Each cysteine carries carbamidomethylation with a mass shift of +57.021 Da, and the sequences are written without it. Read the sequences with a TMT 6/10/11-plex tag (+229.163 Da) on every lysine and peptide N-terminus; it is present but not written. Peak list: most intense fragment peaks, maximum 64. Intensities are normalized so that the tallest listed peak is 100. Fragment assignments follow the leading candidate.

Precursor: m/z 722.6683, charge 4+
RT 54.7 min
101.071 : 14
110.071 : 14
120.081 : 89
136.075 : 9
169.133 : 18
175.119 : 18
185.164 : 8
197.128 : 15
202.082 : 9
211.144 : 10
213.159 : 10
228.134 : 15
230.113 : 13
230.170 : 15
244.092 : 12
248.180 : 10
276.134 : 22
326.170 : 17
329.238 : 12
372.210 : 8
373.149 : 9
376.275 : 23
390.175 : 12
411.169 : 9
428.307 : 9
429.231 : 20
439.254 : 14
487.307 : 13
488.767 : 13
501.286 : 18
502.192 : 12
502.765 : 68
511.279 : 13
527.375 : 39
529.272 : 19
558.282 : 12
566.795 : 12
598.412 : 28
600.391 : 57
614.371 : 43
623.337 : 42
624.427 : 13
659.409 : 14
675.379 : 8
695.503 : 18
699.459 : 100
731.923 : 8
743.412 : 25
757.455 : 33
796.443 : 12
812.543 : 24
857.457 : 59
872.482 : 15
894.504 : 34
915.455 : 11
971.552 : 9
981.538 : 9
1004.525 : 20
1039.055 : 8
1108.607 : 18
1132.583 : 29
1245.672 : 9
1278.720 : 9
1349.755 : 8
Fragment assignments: y1 +R at 175.119, y7 at 757.455, y8 +D at 872.482, y9 +V at 971.552, y10 +H at 1108.607, y12 +GL at 1278.720, y13 +A at 1349.755, y13^2 at 675.379, y14^2 +I at 731.923, y15^2 +E at 796.443, y17^2 +PV at 894.504, y19^2 +SS at 981.538, b1 +V at 329.238, b3 +TG at 487.307, b4 +L at 600.391, b5 +V at 699.459, b6 +I at 812.543, int. PVE at 326.170, int. PVEI at 439.254, H immonium at 110.071, whole tag at 230.170
Sequences that fit: {"VTGLVINSSPVEIAGLHVDPVTIATR": "99%"}
PTMs: only the fixed ones; Molecular formula: C126[13C]4H220N33[15N]O39; Calculated monoisotopic mass: 2886.6381 Da; Backbone bonds with an ion: 16 of 25; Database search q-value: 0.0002; Protein match: Thiamine thiazole synthase (thi4, A0A6P1ZGD2); Organism: Oceanidesulfovibrio marinus; Observed mass: 2886.644 Da; Residues the ladder does not order: T2-G3, P10-V11, G15-L16, P20-T25

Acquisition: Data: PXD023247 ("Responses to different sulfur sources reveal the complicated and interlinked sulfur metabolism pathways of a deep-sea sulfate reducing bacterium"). The analysed material came from Oceanidesulfovibrio marinus. Sample conditions: run type: fraction series; strain: CS1; material: cells. Enzymatic digestion was performed using trypsin. The spectra come from Q Exactive Plus, and fragmentation was by HCD.